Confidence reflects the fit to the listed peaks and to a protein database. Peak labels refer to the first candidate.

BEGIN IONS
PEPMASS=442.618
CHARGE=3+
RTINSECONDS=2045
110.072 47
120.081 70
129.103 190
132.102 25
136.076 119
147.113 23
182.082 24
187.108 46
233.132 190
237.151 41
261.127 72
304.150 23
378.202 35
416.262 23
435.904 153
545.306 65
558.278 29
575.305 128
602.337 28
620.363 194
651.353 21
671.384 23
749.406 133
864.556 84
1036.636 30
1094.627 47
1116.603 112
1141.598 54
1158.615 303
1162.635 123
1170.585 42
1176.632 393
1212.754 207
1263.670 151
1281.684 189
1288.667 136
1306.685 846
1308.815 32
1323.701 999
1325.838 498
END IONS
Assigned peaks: [(1325.838, "p"), (545.306, "y_4"), (132.102, "y_1"), (416.262, "y_3")]
Best candidate: ARLKALKEQRL 90%
Molecular formula: C58H108N20O15
Theoretical neutral mass: 1324.8303 Da
Bonds covered: 3 of 10
From protein: Phosphatidylinositol-binding clathrin assembly protein (PICALM, Q13492)
Residues: 333-343
Neutral mass: 1324.832 Da

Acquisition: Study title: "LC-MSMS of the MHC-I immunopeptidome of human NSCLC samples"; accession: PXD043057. The sample comes from Homo sapiens. Conditions of this sample: material: lung tumor tissue; clinical group: non-small cell lung carcinoma; extract: MHC class I immunoprecipitation (W6/32), eluted peptides. The workflow contained no protease digestion step. Mass spectrometer used: orbitrap.